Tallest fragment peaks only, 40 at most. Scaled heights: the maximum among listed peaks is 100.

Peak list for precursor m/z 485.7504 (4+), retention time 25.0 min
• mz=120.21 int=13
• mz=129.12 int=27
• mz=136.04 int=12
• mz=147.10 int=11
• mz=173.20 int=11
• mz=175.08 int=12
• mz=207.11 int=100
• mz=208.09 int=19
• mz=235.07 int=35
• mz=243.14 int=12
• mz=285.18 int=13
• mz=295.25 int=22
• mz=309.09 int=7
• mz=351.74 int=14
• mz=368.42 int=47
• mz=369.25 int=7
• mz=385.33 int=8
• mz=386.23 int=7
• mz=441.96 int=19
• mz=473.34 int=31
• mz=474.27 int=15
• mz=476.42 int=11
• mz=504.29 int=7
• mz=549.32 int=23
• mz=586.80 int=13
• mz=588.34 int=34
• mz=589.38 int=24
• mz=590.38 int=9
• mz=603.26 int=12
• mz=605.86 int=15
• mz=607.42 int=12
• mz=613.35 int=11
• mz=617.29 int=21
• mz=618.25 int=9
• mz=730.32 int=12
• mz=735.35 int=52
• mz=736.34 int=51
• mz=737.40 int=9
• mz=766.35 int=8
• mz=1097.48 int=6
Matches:
1. AM(+15.99)RELLLSDEYAEQKK (90%)
Calculated monoisotopic mass: 1938.9721 Da
Precursor error: +0.2 ppm
Matched intensity: 22%
Bond coverage: 7 of 15
Neutral mass: 1938.972 Da
Order not fixed by the main ion series: A1-E4, S8-E10, A12-K15
Explained peaks:
y9^2 549.32
b5 617.29
y11^3 441.96
y10^2 605.86
b6 730.32
y5 603.26
immonium Y 136.04
y1 147.10
b5 13C 618.25
y3-H2O 385.33
y6 766.35
b4 504.29
b5^2 309.09
y9 1097.48

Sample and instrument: The protease used was trypsin. Tandem mass spectra were obtained on Orbitrap Fusion by means of HCD fragmentation. Expect fragment mass errors of up to 0.5 m/z.